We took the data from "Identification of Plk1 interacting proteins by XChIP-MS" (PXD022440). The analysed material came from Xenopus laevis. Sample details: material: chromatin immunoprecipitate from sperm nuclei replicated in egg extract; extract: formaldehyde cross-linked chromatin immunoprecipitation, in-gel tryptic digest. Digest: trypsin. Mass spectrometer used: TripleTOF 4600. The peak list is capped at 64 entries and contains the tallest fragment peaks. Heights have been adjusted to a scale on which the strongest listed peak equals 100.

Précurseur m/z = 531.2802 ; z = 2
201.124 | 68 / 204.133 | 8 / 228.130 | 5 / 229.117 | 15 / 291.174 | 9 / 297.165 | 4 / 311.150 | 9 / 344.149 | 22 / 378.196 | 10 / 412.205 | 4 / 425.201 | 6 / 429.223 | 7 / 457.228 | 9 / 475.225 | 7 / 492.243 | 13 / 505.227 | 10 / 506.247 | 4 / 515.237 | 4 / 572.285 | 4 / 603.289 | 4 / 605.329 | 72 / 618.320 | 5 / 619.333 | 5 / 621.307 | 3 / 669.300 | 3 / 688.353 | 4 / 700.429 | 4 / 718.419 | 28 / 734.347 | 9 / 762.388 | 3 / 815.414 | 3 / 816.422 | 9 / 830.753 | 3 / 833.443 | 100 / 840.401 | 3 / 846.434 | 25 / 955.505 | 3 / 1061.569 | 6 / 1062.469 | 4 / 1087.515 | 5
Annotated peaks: 201.124 -> a2, 204.133 -> y2, 229.117 -> b2, 344.149 -> b3, 378.196 -> y4, 457.228 -> b4, 492.243 -> y5, 605.329 -> y6, 718.419 -> y7, 815.414 -> y8-H2O, 816.422 -> y8-NH3, 833.443 -> y8, 840.401 -> b8-H2O
Suggested sequence: DIDILNSSGK, probability 0.99
Mods: none
Elemental formula: C44H76N12O18
Calculated mass: 1060.5401 Da
Matched intensity: 69%
Stretches of unproven order: D1-I2, G9-K10